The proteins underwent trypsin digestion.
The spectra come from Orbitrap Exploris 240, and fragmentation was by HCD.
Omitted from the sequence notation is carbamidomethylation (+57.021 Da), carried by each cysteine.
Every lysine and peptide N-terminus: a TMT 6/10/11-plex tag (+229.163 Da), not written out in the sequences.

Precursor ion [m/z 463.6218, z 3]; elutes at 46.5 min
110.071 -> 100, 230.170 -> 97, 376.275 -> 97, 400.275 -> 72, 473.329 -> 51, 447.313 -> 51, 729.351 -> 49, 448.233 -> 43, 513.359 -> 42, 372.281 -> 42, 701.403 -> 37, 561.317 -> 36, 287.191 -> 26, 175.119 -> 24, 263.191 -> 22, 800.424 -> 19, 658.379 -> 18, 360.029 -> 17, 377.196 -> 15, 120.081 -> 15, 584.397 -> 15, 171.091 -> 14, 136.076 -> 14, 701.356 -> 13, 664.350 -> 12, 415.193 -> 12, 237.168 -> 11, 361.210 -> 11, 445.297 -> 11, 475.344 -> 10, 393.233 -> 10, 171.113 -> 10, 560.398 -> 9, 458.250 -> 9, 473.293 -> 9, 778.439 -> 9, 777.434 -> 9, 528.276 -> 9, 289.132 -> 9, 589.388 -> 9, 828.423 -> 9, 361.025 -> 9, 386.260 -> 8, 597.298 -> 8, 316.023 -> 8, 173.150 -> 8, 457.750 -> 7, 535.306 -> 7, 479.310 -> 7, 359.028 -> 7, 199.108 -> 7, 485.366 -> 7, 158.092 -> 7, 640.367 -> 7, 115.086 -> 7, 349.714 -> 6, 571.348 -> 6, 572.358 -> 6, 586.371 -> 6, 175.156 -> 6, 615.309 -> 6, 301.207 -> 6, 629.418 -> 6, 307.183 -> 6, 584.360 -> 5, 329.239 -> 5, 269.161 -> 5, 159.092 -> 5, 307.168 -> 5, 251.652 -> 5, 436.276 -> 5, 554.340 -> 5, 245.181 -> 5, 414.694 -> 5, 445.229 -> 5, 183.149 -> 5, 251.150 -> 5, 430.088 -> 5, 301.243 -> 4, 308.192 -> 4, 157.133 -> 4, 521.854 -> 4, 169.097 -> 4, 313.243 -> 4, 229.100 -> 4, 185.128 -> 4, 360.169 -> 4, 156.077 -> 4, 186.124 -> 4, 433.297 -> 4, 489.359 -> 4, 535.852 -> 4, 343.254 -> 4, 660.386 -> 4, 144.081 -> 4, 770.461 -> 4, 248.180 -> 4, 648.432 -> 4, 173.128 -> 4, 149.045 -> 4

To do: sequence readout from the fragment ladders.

Charge 3+ and m/z 463.6218 put the neutral mass of the precursor at 1387.844 Da.

y-ion ladder, read starting at the C-terminus, from H2O plus a proton (19.018):
y1 376.275: +357.257 = K(+229.16)
y2 475.344: +99.069 = V
y3 589.388: +114.044 = N
Remainder from the last y ion to MH+: 799.46 = a gap, left open

In the b series, reading runs from the N-terminus and begins at a proton (1.007):
b1 329.239: +328.232 = V with the terminal +229.16
b2 386.260: +57.021 = G
b3 473.293: +87.033 = S
b4 586.371: +113.078 = L/I
b5 701.403: +115.032 = D

Joining the ladders at b 701.403 and y 589.388: 99.07 = V

Peptide matched to the spectrum: VGSLDVNVK, computed mass 1387.844 Da. The masses do not tell L from I, so that choice is not read from the ladders.

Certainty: 99%
Peak assignments: 376.275 y1, 475.344 y2, 589.388 y3, 329.239 b1, 386.260 b2, 473.293 b3, 586.371 b4, 701.403 b5, 572.358 y3-NH3, 301.243 a1, 445.297 a3, 230.170 whole tag